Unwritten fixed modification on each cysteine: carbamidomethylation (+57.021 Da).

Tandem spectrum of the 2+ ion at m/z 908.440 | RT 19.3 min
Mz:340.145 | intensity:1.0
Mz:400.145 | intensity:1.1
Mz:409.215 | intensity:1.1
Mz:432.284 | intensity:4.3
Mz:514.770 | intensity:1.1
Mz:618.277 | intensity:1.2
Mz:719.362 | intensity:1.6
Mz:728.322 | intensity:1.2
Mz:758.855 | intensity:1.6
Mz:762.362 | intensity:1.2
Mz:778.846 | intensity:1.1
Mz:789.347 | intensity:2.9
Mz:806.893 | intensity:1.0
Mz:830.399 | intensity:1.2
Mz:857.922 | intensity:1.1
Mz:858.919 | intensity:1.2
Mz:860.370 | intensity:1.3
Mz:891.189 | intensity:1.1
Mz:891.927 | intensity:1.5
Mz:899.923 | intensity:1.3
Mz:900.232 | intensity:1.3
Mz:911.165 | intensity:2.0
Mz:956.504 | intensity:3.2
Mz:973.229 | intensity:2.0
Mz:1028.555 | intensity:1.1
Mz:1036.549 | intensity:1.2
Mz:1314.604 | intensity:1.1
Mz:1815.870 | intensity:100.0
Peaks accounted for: 432.284 is y4 | 956.504 is y9 | 1314.604 is y13 | 789.347 is b9 | 860.370 is b10 +A | 728.322 is b16^2+ | 778.846 is b17^2+ +T | 899.923 is p-NH3^2+ | 1815.870 is p
Top candidate: KASSAGDGDAPSPNEATLK
Confidence: 90%
PTMs: none
Bonds covered: 6 of 18
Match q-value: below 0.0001
Protein match: TIGR02594 family protein (CCNA_03348, A0A0H3CBC8)
Protein positions: 7-25
Organism: Caulobacter vibrioides
Measured neutral mass: 1814.865 Da

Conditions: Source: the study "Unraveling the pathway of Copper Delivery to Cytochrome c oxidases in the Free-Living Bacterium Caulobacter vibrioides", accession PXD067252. Sample origin: Caulobacter vibrioides NA1000. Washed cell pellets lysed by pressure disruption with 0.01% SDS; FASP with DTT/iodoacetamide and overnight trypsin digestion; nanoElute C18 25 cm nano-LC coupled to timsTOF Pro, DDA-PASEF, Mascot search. The sample: strain: NA1000; material: whole cells. Digest: trypsin. The mass spectrometer was timsTOF Pro.